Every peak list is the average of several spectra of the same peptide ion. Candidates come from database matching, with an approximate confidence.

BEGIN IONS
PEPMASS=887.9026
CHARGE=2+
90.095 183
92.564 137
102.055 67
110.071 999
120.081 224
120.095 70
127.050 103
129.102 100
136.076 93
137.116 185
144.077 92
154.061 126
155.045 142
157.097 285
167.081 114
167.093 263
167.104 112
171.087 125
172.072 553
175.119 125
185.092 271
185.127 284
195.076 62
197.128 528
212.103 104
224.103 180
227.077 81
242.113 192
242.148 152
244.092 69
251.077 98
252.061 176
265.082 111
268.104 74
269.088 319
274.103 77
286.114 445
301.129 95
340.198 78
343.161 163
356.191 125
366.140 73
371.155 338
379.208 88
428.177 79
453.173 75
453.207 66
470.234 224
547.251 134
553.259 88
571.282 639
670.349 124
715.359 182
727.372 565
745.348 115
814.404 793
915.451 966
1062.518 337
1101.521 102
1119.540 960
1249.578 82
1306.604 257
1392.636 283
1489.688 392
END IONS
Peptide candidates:
* NGNPSGEGFTSGVTNNGR[Label:13C(6)15N(4)], 0.99
Calculated monoisotopic mass: 1773.7906 Da | Protein's organism: Escherichia coli
Fragment assignments: 102.055 is Imm-E, 120.081 is Imm-F, 129.102 is int. GV-CO, 144.077 is a2, 154.061 is b2-H2O, 155.045 is b2-NH3, 157.097 is int. GV, 167.081 is int. PS-H2O, 172.072 is b2, 185.092 is int. PS, 185.127 is y1, 212.103 is int. NP, 224.103 is int. PSG-H2O, 242.113 is int. PSG, 242.148 is y2, 244.092 is int. GEG, 268.104 is b3-H2O, 269.088 is b3-NH3, 274.103 is int. SGE, 286.114 is b3, 356.191 is y3, 366.140 is b4-NH3, 371.155 is int. PSGE, 428.177 is int. PSGEG, 453.173 is b5-NH3, 453.207 is y4-NH3, 470.234 is y4, 571.282 is y5, 670.349 is y6, 727.372 is y7, 745.348 is y15++, 814.404 is y8, 915.451 is y9, 1062.518 is y10, 1101.521 is y11-H2O, 1119.540 is y11, 1392.636 is y14, 1489.688 is y15

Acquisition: Sample: Escherichia coli. These are HCD spectra.